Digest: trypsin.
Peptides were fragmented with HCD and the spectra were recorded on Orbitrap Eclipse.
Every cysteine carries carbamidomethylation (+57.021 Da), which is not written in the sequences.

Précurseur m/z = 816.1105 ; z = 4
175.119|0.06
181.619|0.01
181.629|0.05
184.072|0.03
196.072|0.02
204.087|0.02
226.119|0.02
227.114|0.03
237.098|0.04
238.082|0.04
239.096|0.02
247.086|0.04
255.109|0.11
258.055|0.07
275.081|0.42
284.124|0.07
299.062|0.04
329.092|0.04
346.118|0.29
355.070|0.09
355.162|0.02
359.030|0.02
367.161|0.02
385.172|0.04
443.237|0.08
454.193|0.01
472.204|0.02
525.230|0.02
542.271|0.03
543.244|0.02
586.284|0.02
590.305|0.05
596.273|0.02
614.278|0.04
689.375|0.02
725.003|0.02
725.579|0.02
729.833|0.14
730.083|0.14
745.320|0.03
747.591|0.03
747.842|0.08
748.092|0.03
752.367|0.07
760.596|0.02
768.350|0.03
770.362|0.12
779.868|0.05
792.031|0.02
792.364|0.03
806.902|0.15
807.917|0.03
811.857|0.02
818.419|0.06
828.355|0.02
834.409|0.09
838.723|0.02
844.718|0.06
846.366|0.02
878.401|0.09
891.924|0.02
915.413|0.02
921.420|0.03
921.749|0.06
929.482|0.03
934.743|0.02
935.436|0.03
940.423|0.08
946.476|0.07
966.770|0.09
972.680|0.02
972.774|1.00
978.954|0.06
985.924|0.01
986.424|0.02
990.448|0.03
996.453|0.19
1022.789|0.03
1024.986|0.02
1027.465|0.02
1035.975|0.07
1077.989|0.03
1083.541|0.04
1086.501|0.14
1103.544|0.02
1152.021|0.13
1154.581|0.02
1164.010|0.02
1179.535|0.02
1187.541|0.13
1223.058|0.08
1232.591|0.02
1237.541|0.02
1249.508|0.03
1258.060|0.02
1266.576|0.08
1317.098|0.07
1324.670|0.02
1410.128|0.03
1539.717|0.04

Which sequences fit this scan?
NCAPGETSAAMTNSSDKPCQAHQEVFPGNR (99%)

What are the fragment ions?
{"y1": 175.119, "y4": 443.237, "y5": 590.305, "y6": 689.375, "y7": 818.419, "y8": 946.476, "y9": 1083.541, "y9(2+)": 542.271, "y10": 1154.581, "y13": 1539.717, "y13(2+)": 770.362, "y14(2+)": 834.409, "y15(2+)": 891.924, "y16(2+)": 935.436, "y17(2+)": 978.954, "y18(2+)": 1035.975, "y19(2+)": 1086.501, "y20(2+)": 1152.021, "y20(3+)": 768.350, "y21(2+)": 1187.541, "y21(3+)": 792.031, "y22(2+)": 1223.058, "y23(2+)": 1266.576, "y23(3+)": 844.718, "y24(2+)": 1317.098, "y24(3+)": 878.401, "y25(3+)": 921.420, "y26(2+)": 1410.128, "y26(3+)": 940.423, "y27(3+)": 972.774, "y27(4+)": 729.833, "y28(3+)": 996.453, "y28(4+)": 747.591, "b2": 275.081, "b3": 346.118, "y18-NH3(2+)": 1027.465, "y19-NH3(2+)": 1077.989, "y23-NH3(2+)": 1258.060, "b2-NH3": 258.055, "b3-NH3": 329.092, "a2": 247.086, "parent-NH3(4+)": 811.857, "internal APG": 226.119, "internal PGE": 284.124, "internal APGE": 355.162, "internal PGET": 385.172, "internal PGETS": 472.204, "internal PGETSA": 543.244, "y27(4+)+i": 730.083, "y28(4+)+i": 747.842, "y28(4+)+2i": 748.092, "y21(3+)+i": 792.364, "y25(3+)+i": 921.749}